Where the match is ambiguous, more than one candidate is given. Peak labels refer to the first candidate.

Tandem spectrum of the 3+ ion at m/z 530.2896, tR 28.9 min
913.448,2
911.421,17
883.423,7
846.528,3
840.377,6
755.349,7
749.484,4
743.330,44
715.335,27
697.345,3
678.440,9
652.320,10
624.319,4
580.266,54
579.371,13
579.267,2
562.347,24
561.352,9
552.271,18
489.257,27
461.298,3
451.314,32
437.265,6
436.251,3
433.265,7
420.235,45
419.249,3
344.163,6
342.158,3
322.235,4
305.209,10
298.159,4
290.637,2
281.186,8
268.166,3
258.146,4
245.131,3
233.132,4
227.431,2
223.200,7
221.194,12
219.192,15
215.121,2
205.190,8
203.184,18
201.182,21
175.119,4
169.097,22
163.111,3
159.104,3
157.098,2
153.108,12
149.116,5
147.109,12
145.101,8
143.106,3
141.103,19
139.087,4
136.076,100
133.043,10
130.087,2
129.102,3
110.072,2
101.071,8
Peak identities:
* 451.314 = y1
* 579.371 = y2
* 678.440 = y3
* 749.484 = y4
* 846.528 = y5
* 420.235 = b1
* 580.266 = b2
* 743.330 = b3
* 840.377 = b4
* 911.421 = b5
* 562.347 = y2-NH3
* 552.271 = a2
* 715.335 = a3
* 883.423 = a5
* 169.097 = int(PA)
* 268.166 = int(PAV)
* 101.071 = Q immonium
* 133.043 = C(cam) immonium
* 136.076 = Y immonium
* 305.209 = whole tag
Plausible peptides:
1. [+304.2054]-DC[+57.0215]YPAVQK[+304.2054] (confident)
Chemical formula: C56[13C]14H113N17[15N]2O20S | Matched intensity: 61% | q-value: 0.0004 | From protein: Importin subunit beta-1 (KPNB1, A0A452ENC7) | Residues: 542-549

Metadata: The sample is from Capra hircus. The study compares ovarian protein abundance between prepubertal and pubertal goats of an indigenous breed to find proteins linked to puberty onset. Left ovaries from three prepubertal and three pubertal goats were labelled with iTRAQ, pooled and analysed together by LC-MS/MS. Proteins were digested with trypsin. The mass spectrometer used for acquisition was Q Exactive HF.